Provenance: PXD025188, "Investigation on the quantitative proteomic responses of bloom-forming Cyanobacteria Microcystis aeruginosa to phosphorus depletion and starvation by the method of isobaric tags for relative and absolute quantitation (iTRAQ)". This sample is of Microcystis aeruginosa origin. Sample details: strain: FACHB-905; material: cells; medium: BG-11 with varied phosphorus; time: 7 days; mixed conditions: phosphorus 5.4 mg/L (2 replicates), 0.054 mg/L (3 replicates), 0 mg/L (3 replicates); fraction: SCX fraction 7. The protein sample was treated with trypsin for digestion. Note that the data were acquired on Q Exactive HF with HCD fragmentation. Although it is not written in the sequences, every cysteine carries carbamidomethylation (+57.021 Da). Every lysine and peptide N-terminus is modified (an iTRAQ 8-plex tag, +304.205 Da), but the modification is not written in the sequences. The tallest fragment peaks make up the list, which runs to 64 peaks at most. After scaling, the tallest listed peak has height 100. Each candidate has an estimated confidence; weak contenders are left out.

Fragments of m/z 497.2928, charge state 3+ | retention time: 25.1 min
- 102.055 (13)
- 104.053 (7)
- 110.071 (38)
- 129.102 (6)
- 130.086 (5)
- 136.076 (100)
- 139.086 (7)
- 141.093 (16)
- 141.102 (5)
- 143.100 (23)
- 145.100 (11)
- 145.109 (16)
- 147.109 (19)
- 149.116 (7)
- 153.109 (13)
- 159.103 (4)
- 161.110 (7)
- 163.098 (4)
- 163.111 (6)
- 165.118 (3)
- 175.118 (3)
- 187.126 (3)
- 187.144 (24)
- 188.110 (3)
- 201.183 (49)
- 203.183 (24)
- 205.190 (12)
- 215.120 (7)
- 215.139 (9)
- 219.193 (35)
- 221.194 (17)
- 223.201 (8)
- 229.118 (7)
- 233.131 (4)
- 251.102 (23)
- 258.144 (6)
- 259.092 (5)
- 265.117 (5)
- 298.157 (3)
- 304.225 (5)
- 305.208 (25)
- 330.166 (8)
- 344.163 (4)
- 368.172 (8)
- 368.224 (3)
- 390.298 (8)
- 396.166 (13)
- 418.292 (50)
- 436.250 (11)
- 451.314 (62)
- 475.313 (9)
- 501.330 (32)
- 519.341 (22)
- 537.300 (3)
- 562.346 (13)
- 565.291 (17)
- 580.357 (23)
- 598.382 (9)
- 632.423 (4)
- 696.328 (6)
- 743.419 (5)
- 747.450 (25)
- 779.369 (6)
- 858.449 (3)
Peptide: ITIDYEK (99%)
Molecular formula: C54[13C]14H112N14[15N]2O20 | Monoisotopic mass: 1488.8649 Da | Precursor error: -5.6 ppm | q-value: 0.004 | Species: Microcystis aeruginosa | Neutral mass: 1488.857 Da
Identified fragments:
102.055 imm E
136.076 imm Y
305.208 cleaved tag
330.166 TID internal
390.298 a1
418.292 b1
451.314 y1
501.330 b2-H2O
519.341 b2
562.346 y2-H2O
580.357 y2
632.423 b3
743.419 y3
747.450 b4
858.449 y4